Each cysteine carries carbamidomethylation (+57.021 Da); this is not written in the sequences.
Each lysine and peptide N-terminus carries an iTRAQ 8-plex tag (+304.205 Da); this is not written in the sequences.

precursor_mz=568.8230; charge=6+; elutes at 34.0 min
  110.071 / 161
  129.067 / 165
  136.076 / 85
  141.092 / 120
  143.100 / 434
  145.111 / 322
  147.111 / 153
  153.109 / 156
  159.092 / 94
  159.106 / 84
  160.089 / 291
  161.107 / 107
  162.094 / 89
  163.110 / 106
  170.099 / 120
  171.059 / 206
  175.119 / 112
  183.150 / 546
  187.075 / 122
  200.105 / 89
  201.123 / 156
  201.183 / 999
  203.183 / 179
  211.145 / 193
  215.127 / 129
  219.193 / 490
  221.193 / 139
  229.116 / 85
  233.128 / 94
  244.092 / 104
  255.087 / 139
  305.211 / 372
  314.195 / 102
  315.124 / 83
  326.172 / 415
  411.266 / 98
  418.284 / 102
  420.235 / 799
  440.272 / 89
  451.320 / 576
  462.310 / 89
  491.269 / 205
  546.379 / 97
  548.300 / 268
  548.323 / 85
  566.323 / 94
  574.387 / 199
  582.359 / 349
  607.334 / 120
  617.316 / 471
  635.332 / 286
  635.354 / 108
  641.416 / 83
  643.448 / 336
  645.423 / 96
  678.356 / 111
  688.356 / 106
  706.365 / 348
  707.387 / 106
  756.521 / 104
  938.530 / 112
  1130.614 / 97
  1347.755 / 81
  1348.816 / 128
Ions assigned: int(GEG) 244.092, tag ion 305.211, int(PID) 326.172, b1 420.235, y1 451.320, b2 491.269, b3 548.300, y7-NH3++ 566.323, y2 582.359, a4 607.334, b4-H2O 617.316, b4 635.332, int(PLK) 643.448, b5-H2O 688.356, b5 706.365, y5 938.530, b17++ 1130.614, b8 1348.816
ID: DAGSAPLKILAQDGEGQPIDIQMK
Confidence: 90%
Elemental formula: C128[13C]21H251N38[15N]3O46S
Error: +1.3 ppm
Share of listed intensity explained: 40%
Bonds covered: 10 of 23
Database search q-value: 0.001
Protein: Filamin-B (Flnb, Q80X90)
Protein positions: 674-697
Measured neutral mass: 3406.894 Da

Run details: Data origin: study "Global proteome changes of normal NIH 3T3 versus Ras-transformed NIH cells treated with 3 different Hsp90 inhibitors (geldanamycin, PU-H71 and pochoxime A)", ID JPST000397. Organism of origin: Mus musculus. Conditions of this sample: material: cultured fibroblast cells; time: 24 h treatment; medium: DMEM with 10% fetal bovine serum; mixed in run: normal NIH-3T3 and Ras-transformed NIH-3T3 cells treated with vehicle (DMSO), geldanamycin, PU-H71 or pochoxime A. The proteins were cleaved with trypsin. Measurements were performed with TripleTOF 5600 as the instrument.